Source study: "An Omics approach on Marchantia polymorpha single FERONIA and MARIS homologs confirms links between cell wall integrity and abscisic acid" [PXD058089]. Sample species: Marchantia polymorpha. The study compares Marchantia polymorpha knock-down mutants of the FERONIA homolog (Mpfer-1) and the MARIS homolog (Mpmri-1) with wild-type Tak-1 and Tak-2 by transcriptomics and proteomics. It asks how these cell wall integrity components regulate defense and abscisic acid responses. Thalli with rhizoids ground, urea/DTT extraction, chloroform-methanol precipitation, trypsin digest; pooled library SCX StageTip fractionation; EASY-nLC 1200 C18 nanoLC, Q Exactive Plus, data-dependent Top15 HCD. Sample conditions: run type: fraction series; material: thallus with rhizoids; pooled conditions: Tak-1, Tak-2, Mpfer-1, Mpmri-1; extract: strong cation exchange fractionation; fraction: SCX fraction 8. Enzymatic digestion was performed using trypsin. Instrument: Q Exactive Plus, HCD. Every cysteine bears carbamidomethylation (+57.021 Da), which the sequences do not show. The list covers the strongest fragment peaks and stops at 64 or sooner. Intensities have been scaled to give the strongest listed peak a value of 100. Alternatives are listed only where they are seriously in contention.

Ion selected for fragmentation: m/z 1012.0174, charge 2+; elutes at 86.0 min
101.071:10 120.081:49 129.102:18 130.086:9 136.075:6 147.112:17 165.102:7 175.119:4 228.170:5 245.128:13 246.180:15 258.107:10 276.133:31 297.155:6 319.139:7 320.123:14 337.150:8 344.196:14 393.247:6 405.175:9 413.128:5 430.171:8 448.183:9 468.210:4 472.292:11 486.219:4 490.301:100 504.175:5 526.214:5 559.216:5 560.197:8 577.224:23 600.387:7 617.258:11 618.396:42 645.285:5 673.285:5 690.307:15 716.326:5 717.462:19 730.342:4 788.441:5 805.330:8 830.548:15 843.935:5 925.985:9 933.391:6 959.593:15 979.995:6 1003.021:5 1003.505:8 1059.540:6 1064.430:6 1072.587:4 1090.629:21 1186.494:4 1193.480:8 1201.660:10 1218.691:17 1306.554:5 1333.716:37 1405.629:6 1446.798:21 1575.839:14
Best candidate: GDFQELDQMEIVKPFVK
Confidence in the match: 0.99
Precursor mass error: +3.5 ppm
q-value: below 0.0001
Protein's organism: Marchantia polymorpha
Residues the ladder does not order: G1-D2
Fragment assignments: y1 +K 147.11; y2 +V 246.18; y3 +F 393.25; y4 +P 490.30; y5 +K 618.40; y6 +V 717.46; y7 +I 830.55; y8 +E 959.59; y9 +M 1090.63; y10 +Q 1218.69; y11 +D 1333.72; y12 +L 1446.80; y13 +E 1575.84; y15^2 +FQ 925.99; b3 +GDF 320.12; b4 +Q 448.18; b5 +E 577.22; b6 +L 690.31; b7 +D 805.33; b8 +Q 933.39; b9 +M 1064.43; b10 +E 1193.48; b11 +I 1306.55; b12 +V 1405.63; y1-H2O 129.10; y1-NH3 130.09; y2-H2O 228.17; y4-H2O 472.29; y10-NH3 1201.66; y14-NH3^2 843.94; b4-H2O 430.17; b5-H2O 559.22; b5-NH3 560.20; b6-NH3 673.29; prec-NH3^2 1003.51; internal-PF 245.13; internal-QE 258.11; internal-FQ 276.13; internal-PFV 344.20; internal-FQE 405.18; internal-QELD 486.22; internal-DQME 504.18; imm(Q) 101.07; imm(F) 120.08